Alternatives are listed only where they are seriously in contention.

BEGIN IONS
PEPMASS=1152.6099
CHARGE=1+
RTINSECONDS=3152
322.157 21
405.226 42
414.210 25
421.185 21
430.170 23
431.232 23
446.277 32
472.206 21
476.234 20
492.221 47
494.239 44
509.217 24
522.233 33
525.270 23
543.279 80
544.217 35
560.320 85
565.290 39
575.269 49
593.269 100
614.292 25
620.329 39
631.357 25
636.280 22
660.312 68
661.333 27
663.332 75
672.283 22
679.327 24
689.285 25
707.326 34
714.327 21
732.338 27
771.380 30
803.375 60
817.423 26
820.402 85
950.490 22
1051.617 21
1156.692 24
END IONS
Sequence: ATYWANLWK
Posterior probability: 0.90
Modifications: none
Theoretical neutral mass: 1151.5764 Da
Precursor error: +22.8 ppm
Intensity explained: 43%
Source protein: Claudin-10 (CLDN10, P78369)
Residues: 43-51
Species: Homo sapiens
Observed mass: 1151.603 Da
Fragment ions:
446.28  y3
560.32  y4
631.36  y5
817.42  y6
522.23  b4
593.27  b5
707.33  b6
820.40  b7
575.27  b5-H2O
803.38  b7-NH3
494.24  a4
679.33  a6
414.21  internal-NLW
421.19  internal-YWA

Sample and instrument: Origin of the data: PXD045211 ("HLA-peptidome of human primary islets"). The sample originates from Homo sapiens. Conditions of this sample: material: pancreatic islets; clinical group: non-diabetic donor; treatment: none (untreated); extract: HLA class I-bound peptides (W6/32 immunoprecipitation). There was no protease digestion in this experiment. Mass spectrometer: timsTOF SCP.